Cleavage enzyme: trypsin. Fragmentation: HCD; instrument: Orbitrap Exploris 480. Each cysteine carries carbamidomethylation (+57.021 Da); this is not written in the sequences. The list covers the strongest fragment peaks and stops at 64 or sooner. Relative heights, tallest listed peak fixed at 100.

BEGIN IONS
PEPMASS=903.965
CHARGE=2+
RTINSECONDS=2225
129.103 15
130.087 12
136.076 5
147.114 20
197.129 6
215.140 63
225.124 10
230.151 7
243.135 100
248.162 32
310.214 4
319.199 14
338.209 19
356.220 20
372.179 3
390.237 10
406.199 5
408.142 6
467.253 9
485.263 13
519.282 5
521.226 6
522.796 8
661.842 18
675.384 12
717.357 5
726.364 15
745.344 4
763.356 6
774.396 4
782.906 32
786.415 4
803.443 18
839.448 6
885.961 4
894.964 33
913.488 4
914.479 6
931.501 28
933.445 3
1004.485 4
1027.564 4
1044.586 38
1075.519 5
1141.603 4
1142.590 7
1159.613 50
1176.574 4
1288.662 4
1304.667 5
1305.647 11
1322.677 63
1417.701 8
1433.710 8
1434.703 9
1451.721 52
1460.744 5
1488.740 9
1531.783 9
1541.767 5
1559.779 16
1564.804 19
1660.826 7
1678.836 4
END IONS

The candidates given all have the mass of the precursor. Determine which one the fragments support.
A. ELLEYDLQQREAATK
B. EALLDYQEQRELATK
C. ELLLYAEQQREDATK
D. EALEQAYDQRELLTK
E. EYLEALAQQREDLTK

The answer is A. b and y ions that find a matching peak: 27 for A, 7 for B, 13 for C, 5 for D and 6 for E.

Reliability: almost certain
Identified fragments:
147.114 y1
248.162 y2
319.199 y3
390.237 y4
519.282 y5
675.384 y6
803.443 y7
931.501 y8
1044.586 y9
522.796 y9 2+
1159.613 y10
1322.677 y11
661.842 y11 2+
1451.721 y12
726.364 y12 2+
1564.804 y13
782.906 y13 2+
839.448 y14 2+
243.135 b2
356.220 b3
485.263 b4
763.356 b6
1288.662 b10
1417.701 b11
1488.740 b12
1559.779 b13
1660.826 b14
129.103 y1-H2O
130.087 y1-NH3
230.151 y2-H2O
786.415 y7-NH3
913.488 y8-H2O
914.479 y8-NH3
1027.564 y9-NH3
1141.603 y10-H2O
1142.590 y10-NH3
1304.667 y11-H2O
1305.647 y11-NH3
1433.710 y12-H2O
1434.703 y12-NH3
717.357 y12-H2O 2+
774.396 y13-NH3 2+
225.124 b2-H2O
338.209 b3-H2O
467.253 b4-H2O
745.344 b6-H2O
1541.767 b13-H2O
215.140 a2
1460.744 a12
1531.783 a13
894.964 precursor-H2O 2+
406.199 int. LEY
408.142 int. EYD
521.226 int. LEYD
136.076 imm(Y)